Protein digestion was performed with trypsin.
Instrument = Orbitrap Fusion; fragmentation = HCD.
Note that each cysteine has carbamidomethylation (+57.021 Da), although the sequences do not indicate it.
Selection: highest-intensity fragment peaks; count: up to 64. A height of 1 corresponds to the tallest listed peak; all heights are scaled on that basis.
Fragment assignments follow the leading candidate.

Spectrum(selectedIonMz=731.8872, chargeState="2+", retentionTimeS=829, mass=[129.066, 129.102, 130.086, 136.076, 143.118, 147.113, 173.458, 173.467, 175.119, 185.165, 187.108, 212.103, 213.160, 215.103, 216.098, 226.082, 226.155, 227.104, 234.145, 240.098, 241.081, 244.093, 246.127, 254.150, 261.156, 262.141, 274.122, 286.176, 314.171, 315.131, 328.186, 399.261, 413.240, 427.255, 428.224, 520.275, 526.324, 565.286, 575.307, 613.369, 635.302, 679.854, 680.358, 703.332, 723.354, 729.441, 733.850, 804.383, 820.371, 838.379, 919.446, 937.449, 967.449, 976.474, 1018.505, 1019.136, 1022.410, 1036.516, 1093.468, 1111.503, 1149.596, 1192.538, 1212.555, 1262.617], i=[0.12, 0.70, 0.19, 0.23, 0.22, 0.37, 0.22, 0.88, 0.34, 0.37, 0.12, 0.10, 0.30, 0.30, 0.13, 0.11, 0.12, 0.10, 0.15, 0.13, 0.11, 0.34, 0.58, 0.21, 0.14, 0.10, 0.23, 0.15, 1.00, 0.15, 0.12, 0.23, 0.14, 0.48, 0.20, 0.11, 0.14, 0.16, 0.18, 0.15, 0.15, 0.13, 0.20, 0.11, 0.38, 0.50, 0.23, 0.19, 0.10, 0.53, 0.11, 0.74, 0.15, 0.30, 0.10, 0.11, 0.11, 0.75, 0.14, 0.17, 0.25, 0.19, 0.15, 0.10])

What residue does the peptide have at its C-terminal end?
It is lysine (K).

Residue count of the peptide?
Residues: 14.

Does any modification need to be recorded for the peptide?
Modifications to report: none.

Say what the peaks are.
y1-H2O 129.102; y1-NH3 130.086; y1 147.113; a2 187.108; b2 215.103; y2 234.145; a3 286.176; b3 314.171; internal DVI 328.186; a4 399.261; b4 427.255; y4 428.224; b5 526.324; y5 565.286; y11 2+ 575.307; y7 723.354; y8-H2O 820.371; y8 838.379; y9-H2O 919.446; y9 937.449; y10-H2O 1018.505; y10 1036.516; y11 1149.596

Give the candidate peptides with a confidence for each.
VDVIVVDSAHGHSK (prob. 0.99)

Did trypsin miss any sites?
There are none.

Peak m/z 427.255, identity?
The m/z 427.255 peak is b4, meaning the first 4 residues (VDVI), charge 1+.